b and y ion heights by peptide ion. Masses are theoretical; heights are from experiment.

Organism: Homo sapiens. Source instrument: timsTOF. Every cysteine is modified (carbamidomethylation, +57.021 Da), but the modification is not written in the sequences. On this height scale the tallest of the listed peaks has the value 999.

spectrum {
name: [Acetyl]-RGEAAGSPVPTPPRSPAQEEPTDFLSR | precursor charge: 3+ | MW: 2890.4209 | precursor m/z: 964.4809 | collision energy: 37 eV
ProductMz|rel. int.|annotation
319.169|517|y5++
547.262|618|y9++
584.279|819|b6
816.902|887|y14++
964.473|999|y8
1315.646|494|b25++
}

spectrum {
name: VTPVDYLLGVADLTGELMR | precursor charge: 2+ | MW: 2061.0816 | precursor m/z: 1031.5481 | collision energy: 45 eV
ProductMz|rel. int.|annotation
298.176|78|b3
306.159|190|y2
397.245|95|b4
419.243|125|y3
512.271|147|b5
548.286|143|y4
605.308|228|y5
675.335|119|b6
706.355|385|y6
788.419|419|b7
819.439|164|y7
901.503|689|b8
934.466|358|y8
958.524|331|b9
1005.503|561|y9
1057.593|213|b10
1104.572|143|y10
1128.630|63|b11
1161.593|999|y11
1243.657|36|b12
1274.677|102|y12
1356.741|53|b13
1387.761|68|y13
1457.789|59|b14
1550.825|62|y14
1665.852|52|y15
}

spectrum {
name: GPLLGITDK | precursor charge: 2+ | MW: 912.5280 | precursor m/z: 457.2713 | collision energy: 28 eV
ProductMz|rel. int.|annotation
268.166|431|b3
363.187|648|y3
438.271|317|b5
476.271|548|y4
551.355|200|b6
646.377|999|y6
}

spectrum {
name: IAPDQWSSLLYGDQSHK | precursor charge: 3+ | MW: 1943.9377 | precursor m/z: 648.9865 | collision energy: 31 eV
ProductMz|rel. int.|annotation
282.181|509|b3
371.204|470|y3
417.691|543|y7++
474.233|744|y8++
499.262|211|y4
525.267|367|b5
614.289|122|y5
617.807|691|y11++
671.311|593|y6
711.346|284|b6
774.876|450|y13++
832.389|338|y14++
834.374|563|y7
880.916|999|y15++
885.410|230|b8
916.434|446|y16++
947.458|225|y8
998.494|421|b9
1060.542|553|y9
1147.574|206|y10
1234.606|279|y11
}

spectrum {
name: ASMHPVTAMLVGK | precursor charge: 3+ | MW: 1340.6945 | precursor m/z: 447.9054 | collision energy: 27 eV
ProductMz|rel. int.|annotation
520.257|406|b10++
524.229|671|b5
598.302|624|b12++
618.364|523|y6
623.297|999|b6
724.345|780|b7
795.382|765|b8
818.480|453|y8
915.533|343|y9
}

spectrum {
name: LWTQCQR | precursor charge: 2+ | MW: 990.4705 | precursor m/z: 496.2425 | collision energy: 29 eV
ProductMz|rel. int.|annotation
300.171|81|b2
303.178|128|y2
401.218|126|b3
463.208|283|y3
529.277|226|b4
591.267|196|y4
689.308|58|b5
692.314|999|y5
817.366|54|b6
878.394|292|y6
}